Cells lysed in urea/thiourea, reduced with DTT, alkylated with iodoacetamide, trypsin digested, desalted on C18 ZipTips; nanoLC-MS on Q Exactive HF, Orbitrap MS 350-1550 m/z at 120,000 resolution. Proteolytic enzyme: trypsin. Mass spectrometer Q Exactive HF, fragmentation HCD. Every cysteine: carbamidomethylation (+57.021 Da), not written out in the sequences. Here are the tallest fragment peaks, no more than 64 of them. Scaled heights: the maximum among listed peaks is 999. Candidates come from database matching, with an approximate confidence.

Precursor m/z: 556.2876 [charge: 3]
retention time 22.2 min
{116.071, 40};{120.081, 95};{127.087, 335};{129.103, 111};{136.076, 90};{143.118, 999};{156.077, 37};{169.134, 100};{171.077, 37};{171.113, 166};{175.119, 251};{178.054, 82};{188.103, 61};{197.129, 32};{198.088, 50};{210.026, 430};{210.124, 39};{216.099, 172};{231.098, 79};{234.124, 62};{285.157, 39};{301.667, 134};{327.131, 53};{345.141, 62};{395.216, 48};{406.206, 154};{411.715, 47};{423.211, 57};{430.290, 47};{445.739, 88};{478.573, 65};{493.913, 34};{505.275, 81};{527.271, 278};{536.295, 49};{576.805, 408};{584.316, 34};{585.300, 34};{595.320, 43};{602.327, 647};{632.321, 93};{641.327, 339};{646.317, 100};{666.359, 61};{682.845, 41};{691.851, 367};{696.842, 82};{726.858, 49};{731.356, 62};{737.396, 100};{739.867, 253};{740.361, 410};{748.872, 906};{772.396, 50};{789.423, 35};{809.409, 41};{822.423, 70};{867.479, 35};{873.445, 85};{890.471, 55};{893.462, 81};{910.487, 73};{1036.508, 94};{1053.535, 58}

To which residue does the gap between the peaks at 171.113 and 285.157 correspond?
The separation is 114.044, consistent with asparagine (N) at residue mass 114.043.

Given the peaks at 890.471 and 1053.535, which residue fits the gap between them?
A difference of 163.064 is observed; it matches tyrosine (Y), residue mass 163.063.

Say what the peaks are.
175.119 = y(1) +R, 430.290 = y(3) +VR, 789.423 = y(6) +TEE, 395.216 = y(6)^2, 890.471 = y(7) +T, 445.739 = y(7)^2, 1053.535 = y(8) +Y, 527.271 = y(8)^2, 576.805 = y(9)^2 +V, 641.327 = y(10)^2 +E, 691.851 = y(11)^2 +T, 748.872 = y(12)^2 +N, 171.113 = b(2) +GI, 285.157 = b(3) +N, 772.396 = y(6)-NH3, 873.445 = y(7)-NH3, 1036.508 = y(8)-NH3, 632.321 = y(10)-H2O^2, 682.845 = y(11)-H2O^2, 739.867 = y(12)-H2O^2, 740.361 = y(12)-NH3^2, 143.118 = a(2), 188.103 = internal-NT-CO, 198.088 = internal-NT-H2O, 216.099 = internal-NT, 231.098 = internal-TE, 327.131 = internal-NTE-H2O, 345.141 = internal-NTE, 136.076 = Imm-Y

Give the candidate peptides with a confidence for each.
1. GINTEVYTTEEVRR - 99%